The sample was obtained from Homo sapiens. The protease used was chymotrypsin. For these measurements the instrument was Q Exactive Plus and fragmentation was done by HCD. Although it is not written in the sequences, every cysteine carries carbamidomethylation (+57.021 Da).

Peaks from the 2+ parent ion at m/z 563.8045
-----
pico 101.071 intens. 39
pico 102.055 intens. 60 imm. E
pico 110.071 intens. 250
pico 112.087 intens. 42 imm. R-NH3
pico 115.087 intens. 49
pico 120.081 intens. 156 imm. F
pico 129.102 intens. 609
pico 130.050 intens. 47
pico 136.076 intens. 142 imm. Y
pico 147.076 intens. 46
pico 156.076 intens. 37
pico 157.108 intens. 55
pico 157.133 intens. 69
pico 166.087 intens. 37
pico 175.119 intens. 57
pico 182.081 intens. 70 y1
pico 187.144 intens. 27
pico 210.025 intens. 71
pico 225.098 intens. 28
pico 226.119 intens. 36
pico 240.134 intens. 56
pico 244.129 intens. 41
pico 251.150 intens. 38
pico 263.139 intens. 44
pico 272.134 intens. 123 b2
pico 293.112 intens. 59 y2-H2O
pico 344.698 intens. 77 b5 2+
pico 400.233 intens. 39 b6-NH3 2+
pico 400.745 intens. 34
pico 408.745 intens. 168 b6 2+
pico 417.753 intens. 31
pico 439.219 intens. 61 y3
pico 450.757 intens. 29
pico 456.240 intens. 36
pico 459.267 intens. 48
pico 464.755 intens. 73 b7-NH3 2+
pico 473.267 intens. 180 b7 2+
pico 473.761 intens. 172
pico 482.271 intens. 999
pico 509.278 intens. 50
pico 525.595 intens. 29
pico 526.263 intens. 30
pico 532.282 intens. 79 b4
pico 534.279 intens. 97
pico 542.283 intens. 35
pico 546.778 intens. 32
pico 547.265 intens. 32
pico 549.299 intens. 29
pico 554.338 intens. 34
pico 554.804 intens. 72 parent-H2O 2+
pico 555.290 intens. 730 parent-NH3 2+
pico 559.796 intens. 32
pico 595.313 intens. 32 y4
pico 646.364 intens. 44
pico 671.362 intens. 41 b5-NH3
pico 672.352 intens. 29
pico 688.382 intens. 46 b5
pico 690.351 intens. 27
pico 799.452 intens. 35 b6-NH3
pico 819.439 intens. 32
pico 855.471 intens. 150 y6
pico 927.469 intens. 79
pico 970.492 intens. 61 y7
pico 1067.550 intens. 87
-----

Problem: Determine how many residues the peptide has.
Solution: A total of 8 residues.

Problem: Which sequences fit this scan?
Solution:
1. RDFLRKEY, probability 99%